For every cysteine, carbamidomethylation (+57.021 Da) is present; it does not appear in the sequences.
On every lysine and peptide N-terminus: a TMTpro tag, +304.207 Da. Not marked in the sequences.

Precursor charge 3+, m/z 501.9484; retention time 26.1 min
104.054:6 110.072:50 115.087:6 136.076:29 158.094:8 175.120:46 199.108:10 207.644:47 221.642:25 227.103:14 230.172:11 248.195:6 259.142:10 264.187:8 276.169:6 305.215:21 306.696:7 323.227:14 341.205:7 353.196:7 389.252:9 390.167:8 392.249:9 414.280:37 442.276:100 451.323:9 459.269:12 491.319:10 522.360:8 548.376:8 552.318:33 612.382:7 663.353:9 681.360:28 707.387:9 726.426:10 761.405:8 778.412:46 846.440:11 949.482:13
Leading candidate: HIGNPEYLTR
Confidence in the match: confident
Mods: only the fixed ones
Theoretical neutral mass: 1502.8166 Da
Bond coverage: 9 of 9
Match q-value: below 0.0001
From protein: Centrosomal protein of 41 kDa (Cep41, Q99NF3)
Location: 6-15
Assignments:
ion	m/z
y1	175.120
y2	276.169
y3	389.252
y4	552.318
y5	681.360
y6	778.412
y8	949.482
b1	442.276
b1 2+	221.642
b3	612.382
b3 2+	306.696
b4	726.426
y1-NH3	158.094
y2-NH3	259.142
y5-H2O	663.353
a1	414.280
int(PE-CO)	199.108
int(PE)	227.103
int(PEY)	390.167
immonium H	110.072
immonium Y	136.076
intact tag	305.215

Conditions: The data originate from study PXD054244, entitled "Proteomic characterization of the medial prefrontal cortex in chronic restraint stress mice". The sample material stems from Mus musculus. Sample details: material: medial prefrontal cortex. Proteins were subjected to digestion with trypsin. The peptides were measured on Orbitrap Fusion Lumos.